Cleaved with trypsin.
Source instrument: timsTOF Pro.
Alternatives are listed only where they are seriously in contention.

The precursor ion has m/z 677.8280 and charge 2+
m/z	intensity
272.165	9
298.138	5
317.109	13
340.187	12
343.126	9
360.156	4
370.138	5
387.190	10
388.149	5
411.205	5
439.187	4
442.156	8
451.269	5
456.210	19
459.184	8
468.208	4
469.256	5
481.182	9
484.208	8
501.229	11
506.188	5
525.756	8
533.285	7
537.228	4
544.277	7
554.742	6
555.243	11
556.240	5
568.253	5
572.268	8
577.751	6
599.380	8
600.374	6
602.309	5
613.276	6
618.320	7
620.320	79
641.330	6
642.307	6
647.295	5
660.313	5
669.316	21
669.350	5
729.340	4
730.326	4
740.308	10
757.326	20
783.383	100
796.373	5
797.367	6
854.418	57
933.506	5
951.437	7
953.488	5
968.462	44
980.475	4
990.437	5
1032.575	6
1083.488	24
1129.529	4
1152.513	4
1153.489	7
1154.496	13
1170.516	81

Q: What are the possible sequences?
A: AISDNAYSNMLR (0.99)

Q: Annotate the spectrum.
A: y4 533.29, y5 620.32, y6 783.38, y7 854.42, y8 968.46, y9 1083.49, y10 1170.52, y11^2+ 642.31, b3 272.17, b4 387.19, b5 501.23, b6 572.27, y5-H2O 602.31, y8-NH3 951.44, y10-H2O 1152.51, y10-NH3 1153.49, b5-NH3 484.21, b6-NH3 555.24, prec-NH3^2+ 669.32, int. SDN 317.11, int. SDNA 388.15